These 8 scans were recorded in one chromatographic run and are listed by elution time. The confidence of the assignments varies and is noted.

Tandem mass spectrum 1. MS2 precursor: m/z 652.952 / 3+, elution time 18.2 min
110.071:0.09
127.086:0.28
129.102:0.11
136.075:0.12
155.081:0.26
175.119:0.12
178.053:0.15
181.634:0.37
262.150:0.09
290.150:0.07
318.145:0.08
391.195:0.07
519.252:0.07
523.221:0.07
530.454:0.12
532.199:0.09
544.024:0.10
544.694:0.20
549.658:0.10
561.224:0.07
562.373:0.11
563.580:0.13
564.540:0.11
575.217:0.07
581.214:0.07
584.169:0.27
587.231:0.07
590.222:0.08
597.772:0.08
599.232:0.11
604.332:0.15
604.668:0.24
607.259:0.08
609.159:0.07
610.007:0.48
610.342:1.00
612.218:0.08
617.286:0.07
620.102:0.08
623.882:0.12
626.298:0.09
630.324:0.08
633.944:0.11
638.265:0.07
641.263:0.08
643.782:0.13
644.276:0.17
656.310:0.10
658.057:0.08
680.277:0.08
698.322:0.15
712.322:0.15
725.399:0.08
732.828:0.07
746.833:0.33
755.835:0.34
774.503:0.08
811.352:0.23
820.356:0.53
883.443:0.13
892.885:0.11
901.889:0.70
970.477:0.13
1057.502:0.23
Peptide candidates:
#1 GPYES(+27.99)GSGHSSGLGHQESR (55%)
#2 GPYESGS(+27.99)GHSSGLGHQESR (35%)
Source protein: Hornerin (HRNR, Q86YZ3); Residues: 572-590; Species: Homo sapiens
Assignments, assuming the first: 110.071 is Imm-H, 127.086 is a2, 136.075 is Imm-Y, 155.081 is b2, 175.119 is y1, 262.150 is y2, 290.150 is a3, 318.145 is b3, 391.195 is y3, 519.252 is y4, 617.286 is y12-H2O++, 626.298 is y12++, 633.944 is y18+++, 656.310 is y5, 698.322 is y14++, 746.833 is y15-H2O++, 755.835 is y15++, 811.352 is y16-H2O++, 820.356 is y16++, 883.443 is y8, 892.885 is y17-H2O++, 901.889 is y17++, 970.477 is y9, 1057.502 is y10

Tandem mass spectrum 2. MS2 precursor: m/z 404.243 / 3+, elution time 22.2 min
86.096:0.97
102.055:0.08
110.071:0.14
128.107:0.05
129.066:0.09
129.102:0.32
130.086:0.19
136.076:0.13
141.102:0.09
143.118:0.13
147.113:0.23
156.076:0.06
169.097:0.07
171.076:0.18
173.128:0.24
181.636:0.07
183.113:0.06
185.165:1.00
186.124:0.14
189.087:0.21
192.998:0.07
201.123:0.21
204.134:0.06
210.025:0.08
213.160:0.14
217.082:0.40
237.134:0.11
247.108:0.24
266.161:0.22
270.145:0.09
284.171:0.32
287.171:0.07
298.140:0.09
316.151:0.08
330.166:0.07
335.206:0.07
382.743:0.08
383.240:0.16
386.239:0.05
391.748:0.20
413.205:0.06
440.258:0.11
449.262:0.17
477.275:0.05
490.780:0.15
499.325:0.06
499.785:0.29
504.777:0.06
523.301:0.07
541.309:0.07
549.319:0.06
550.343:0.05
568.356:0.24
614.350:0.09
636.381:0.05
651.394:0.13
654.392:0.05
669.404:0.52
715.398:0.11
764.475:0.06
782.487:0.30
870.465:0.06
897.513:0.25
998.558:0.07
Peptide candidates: unidentified

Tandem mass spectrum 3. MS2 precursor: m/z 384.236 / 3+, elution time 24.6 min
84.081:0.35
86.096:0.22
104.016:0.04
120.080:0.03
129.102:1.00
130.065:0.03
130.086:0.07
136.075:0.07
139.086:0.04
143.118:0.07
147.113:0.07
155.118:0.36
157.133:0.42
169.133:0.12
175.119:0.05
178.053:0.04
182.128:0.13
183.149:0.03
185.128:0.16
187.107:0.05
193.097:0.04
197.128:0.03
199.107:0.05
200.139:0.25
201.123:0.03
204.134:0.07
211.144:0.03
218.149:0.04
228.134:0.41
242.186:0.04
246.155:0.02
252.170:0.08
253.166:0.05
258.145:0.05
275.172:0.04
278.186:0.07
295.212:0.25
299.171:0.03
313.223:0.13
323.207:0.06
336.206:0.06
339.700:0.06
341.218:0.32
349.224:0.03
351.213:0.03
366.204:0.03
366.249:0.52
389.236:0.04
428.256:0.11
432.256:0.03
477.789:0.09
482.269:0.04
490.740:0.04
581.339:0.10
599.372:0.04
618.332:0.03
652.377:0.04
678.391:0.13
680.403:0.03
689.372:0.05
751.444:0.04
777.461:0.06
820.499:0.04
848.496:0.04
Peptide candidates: unknown

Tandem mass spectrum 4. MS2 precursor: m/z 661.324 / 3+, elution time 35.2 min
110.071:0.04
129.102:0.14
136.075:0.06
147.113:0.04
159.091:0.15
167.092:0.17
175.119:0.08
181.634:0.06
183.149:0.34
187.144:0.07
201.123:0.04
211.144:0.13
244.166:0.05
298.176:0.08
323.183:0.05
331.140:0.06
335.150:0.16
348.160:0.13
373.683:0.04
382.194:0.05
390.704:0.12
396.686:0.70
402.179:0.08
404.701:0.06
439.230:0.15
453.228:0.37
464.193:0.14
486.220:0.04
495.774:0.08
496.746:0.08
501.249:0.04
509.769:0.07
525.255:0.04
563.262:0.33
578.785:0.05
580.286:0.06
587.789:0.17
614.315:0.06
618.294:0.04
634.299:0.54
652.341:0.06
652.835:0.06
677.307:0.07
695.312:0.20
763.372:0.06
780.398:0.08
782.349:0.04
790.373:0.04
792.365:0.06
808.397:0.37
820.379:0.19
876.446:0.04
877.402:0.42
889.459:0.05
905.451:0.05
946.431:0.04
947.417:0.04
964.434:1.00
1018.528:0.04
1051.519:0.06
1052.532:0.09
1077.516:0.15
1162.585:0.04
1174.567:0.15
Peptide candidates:
#1 (+57.02)-HKQEDIPISGWAVEC(+57.02)R (40%)
#2 H(+57.02)KQEDIPISGWAVEC(+57.02)R (25%)
#3 HK(+57.02)QEDIPISGWAVEC(+57.02)R (10%)
Assignments, assuming the first: 110.071 is Imm-H, 159.091 is Imm-W, 167.092 is a1, 175.119 is y1, 183.149 is internal-IP-CO, 201.123 is internal-IS, 211.144 is internal-IP, 298.176 is internal-PIS, 323.183 is b2, 331.140 is internal-SGW, 335.150 is y2, 348.160 is b5++, 402.179 is y6-NH3++, 404.701 is b6++, 453.228 is b7++, 464.193 is y3, 486.220 is internal-QEDI, 509.769 is b8++, 563.262 is y4, 578.785 is y10-H2O++, 580.286 is b4, 587.789 is y10++, 634.299 is y5, 677.307 is b5-H2O, 695.312 is b5, 780.398 is a6, 808.397 is b6, 820.379 is y6, 877.402 is y7, 905.451 is b7, 946.431 is y8-H2O, 964.434 is y8, 1018.528 is b8, 1077.516 is y9, 1162.585 is b10, 1174.567 is y10

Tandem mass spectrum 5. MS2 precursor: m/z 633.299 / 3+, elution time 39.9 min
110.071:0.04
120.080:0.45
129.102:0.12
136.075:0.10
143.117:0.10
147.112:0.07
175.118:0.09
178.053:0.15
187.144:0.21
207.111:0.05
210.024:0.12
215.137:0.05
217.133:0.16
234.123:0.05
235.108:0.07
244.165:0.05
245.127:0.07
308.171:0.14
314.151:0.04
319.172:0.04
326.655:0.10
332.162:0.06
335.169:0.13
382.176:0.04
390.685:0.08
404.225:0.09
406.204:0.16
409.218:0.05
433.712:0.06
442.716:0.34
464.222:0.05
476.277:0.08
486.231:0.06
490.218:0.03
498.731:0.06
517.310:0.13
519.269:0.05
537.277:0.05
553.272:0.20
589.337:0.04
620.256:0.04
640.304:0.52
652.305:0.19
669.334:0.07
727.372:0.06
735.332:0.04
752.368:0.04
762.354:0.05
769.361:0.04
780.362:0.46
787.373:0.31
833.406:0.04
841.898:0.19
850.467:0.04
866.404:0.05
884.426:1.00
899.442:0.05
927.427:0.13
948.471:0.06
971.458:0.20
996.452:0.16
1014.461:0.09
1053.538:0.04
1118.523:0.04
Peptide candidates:
#1 (+57.02)-LHTQDQFSPFSFSSGR (40%)
#2 LH(+57.02)TQDQFSPFSFSSGR (35%)
Assignments, assuming the first: 110.071 is Imm-H, 120.080 is Imm-F, 143.117 is a1, 175.118 is y1, 207.111 is internal-FS-CO, 217.133 is internal-PF-CO, 235.108 is internal-FS, 245.127 is internal-PF, 308.171 is b2, 314.151 is internal-FSP-H2O, 319.172 is y3, 326.655 is b5++, 332.162 is internal-FSP, 382.176 is internal-FSF, 390.685 is b6++, 406.204 is y4, 409.218 is b3, 433.712 is y8-H2O++, 442.716 is y8++, 464.222 is b7++, 486.231 is y9++, 498.731 is b8-H2O++, 519.269 is b4-H2O, 537.277 is b4, 553.272 is y5, 640.304 is y6, 652.305 is b5, 752.368 is a6, 762.354 is b6-H2O, 769.361 is y7-H2O, 780.362 is b6, 787.373 is y7, 884.426 is y8, 927.427 is b7, 971.458 is y9, 996.452 is b8-H2O, 1014.461 is b8, 1118.523 is y10

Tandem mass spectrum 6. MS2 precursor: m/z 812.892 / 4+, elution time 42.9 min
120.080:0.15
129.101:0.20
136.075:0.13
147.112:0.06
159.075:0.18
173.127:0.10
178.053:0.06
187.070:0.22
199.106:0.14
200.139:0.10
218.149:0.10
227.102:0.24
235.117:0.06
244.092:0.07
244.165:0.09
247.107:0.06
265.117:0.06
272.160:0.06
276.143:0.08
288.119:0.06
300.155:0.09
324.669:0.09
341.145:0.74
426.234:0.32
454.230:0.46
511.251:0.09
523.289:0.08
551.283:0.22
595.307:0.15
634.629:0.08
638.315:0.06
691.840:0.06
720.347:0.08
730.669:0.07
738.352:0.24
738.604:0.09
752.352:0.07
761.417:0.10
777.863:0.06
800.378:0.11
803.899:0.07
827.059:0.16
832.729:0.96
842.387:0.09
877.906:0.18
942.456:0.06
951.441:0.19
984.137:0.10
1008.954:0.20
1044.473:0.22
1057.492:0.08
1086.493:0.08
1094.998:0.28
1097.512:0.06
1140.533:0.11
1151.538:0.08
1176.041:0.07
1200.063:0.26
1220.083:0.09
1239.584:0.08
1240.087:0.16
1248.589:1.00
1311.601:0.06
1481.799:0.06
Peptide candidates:
#1 DAIPENLPPLTADFAEDKDVC(+57.02)K(+57.02)NYQEAK (65%)
#2 DAIPENLPPLTADFAEDKD(+57.02)VC(+57.02)KNYQEAK (20%)
Source protein: Albumin (ALB, P02769); Residues: 319-346; Species: Bos taurus
Assignments, assuming the first: 120.080 is Imm-F, 129.101 is y1-H2O, 136.075 is Imm-Y, 147.112 is y1, 159.075 is a2, 187.070 is b2, 199.106 is internal-PE-CO, 200.139 is y2-H2O, 218.149 is y2, 227.102 is internal-PE, 244.092 is internal-EN, 272.160 is a3, 288.119 is internal-TAD, 300.155 is b3, 341.145 is internal-PEN, 454.230 is internal-IPEN, 551.283 is internal-PENLP, 595.307 is internal-PPLTAD, 634.629 is y15+++, 638.315 is y5, 720.347 is y11++, 752.352 is y6, 777.863 is y12++, 800.378 is y20+++, 832.729 is y21+++, 842.387 is y13++, 877.906 is y14++, 951.441 is y15++, 1008.954 is y16++, 1044.473 is y17++, 1086.493 is y18-NH3++, 1094.998 is y18++, 1097.512 is y8, 1151.538 is y19++, 1200.063 is y20++, 1239.584 is y21-H2O++, 1240.087 is b22-H2O++, 1248.589 is y21++, 1311.601 is y10

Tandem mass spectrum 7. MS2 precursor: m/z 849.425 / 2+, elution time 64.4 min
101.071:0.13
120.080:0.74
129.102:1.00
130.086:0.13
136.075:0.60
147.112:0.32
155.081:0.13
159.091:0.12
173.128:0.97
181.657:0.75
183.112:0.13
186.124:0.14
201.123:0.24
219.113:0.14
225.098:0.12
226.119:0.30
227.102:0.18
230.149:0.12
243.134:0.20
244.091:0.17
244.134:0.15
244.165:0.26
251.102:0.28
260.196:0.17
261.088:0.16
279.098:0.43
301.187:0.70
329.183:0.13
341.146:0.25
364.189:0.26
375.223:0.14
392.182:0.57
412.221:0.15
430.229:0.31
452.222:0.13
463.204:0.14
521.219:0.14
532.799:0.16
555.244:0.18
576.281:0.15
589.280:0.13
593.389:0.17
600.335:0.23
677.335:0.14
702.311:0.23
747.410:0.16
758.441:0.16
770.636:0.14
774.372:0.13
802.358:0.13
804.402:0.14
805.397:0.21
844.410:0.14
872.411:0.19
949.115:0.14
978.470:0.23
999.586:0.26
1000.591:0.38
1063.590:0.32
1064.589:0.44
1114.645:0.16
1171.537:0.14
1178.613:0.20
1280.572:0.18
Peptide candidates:
#1 (+27.99)-SYLENPAFM(+15.99)LLDLK (85%)
Bonds covered: 7 of 13; Source protein: Lipoamide acyltransferase component of branched-chain alpha-keto acid dehydrogenase complex, mitochondrial (Dbt, P53395); Residues: 469-482; Species: Mus musculus; Order not fixed by the main ion series: S1-Y2, P6-L11
Assignments: 120.080 is Imm-F, 129.102 is y1-H2O, 130.086 is y1-NH3, 136.075 is Imm-Y, 147.112 is y1, 251.102 is a2, 260.196 is y2, 261.088 is b2-H2O, 279.098 is b2, 341.146 is internal-ENP, 364.189 is a3, 375.223 is y3, 392.182 is b3, 521.219 is b4, 576.281 is internal-PAFM(+15.99)L, 999.586 is y9-CH4SO, 1063.590 is y9

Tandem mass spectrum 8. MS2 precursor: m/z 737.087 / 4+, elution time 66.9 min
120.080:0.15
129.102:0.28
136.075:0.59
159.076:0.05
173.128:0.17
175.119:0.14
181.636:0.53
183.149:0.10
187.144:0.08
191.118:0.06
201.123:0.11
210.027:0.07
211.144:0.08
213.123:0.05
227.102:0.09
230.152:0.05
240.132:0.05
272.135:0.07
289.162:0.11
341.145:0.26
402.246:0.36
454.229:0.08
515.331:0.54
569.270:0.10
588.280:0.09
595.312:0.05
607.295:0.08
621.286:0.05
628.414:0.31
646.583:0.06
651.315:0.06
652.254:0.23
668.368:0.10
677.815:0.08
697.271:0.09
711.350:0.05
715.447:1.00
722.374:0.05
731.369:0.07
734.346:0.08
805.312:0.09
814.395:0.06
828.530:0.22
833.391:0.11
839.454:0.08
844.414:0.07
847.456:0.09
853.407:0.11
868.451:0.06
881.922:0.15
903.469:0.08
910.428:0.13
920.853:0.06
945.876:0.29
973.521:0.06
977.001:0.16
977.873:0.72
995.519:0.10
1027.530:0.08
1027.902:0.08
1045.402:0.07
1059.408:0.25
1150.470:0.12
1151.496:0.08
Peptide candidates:
#1 (+57.02)-C(+57.02)C(+57.02)TKPESERM(+15.99)PC(+57.02)TEDYLSLILNR (15%)
#2 C(+57.02)C(+57.02)TKPE(+57.02)SERM(+15.99)PC(+57.02)TEDYLSLILNR (10%)
#3 C(+57.02)C(+57.02)TKPESE(+57.02)RM(+15.99)PC(+57.02)TEDYLSLILNR (10%)
Assignments, assuming the first: 136.075 is Imm-Y, 173.128 is internal-LS-CO, 175.119 is y1, 201.123 is internal-LS, 227.102 is internal-PE, 230.152 is internal-TK, 272.135 is y2-NH3, 289.162 is y2, 402.246 is y3, 515.331 is y4, 628.414 is y5, 652.254 is b15+++, 715.447 is y6, 805.312 is b12++, 828.530 is y7, 977.873 is b15++, 1059.408 is b16++

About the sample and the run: Species of origin: Mus musculus. Sample details: material: keratinocytes; genotype: Cre-inducible TurboID-MAP3K1 transgenic. Protease: trypsin. Acquisition: HCD on Orbitrap Eclipse.